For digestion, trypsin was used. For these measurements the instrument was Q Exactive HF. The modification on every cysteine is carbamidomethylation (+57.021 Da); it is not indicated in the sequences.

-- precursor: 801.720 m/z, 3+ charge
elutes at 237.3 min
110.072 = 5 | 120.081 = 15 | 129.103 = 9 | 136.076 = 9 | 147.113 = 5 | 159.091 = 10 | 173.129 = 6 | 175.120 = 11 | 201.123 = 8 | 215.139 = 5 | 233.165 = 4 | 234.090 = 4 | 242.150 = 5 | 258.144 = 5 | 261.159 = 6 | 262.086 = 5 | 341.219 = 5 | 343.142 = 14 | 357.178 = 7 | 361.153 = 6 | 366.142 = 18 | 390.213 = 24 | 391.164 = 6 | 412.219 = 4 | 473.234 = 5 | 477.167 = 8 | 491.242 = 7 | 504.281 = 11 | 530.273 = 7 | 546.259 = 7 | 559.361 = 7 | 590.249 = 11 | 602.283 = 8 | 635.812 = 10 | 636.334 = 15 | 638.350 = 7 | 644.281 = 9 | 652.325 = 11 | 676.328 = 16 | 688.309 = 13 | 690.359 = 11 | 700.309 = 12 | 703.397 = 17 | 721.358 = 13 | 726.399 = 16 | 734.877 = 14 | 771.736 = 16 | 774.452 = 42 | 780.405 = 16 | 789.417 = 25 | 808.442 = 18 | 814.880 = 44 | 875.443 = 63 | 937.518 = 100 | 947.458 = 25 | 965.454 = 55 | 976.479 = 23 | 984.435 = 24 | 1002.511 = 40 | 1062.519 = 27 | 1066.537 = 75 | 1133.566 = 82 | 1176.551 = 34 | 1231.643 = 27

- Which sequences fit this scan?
  CTVITSIGWDHMNVLGDTLDR
Match probability: 99%

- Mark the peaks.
  175.120 (y1), 504.281 (y4), 676.328 (y6), 789.417 (y7), 1002.511 (y9), 1133.566 (y10), 635.812 (y11++), 814.880 (y14++), 965.454 (y17++), 262.086 (b2), 361.153 (b3), 602.283 (y5-NH3), 1062.519 (y19-H2O++), 343.142 (b3-H2O), 234.090 (a2), 258.144 (int SIG), 110.072 (imm. H), 159.091 (imm. W)

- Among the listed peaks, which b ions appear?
  b2 and b3.

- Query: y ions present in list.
  y1, y4, y6, y7, y9, y10, y11, y14 and y17.

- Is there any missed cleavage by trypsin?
  No missed sites.